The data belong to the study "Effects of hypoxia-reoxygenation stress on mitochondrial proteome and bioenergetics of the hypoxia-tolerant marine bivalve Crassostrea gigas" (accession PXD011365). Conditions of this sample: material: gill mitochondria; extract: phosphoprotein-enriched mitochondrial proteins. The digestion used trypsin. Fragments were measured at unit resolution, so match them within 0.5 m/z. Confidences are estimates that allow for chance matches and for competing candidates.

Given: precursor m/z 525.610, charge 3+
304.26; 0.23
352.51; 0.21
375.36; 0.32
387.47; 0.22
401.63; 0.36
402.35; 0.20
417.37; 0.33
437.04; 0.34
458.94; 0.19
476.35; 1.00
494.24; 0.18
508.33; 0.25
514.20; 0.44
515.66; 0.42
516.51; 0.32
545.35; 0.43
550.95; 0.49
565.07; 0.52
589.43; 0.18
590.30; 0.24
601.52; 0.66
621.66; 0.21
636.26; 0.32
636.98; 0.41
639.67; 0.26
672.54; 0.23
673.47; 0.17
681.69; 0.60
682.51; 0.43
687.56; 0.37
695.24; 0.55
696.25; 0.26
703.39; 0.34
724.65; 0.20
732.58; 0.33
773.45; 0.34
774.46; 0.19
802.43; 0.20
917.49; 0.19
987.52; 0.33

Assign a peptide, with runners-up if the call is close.
1. NVDNFLVDLQIER (secure, 99%)

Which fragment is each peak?
304.26,y2
417.37,y3
545.35,y4
773.45,y6
387.47,y6 2+
437.04,y7 2+
681.69,y11 2+
590.30,b5
703.39,b6
352.51,b6 2+
802.43,b7
401.63,b7 2+
917.49,b8
515.66,b9 2+
636.26,b11 2+
672.54,y11-H2O 2+
774.46,y6 isotope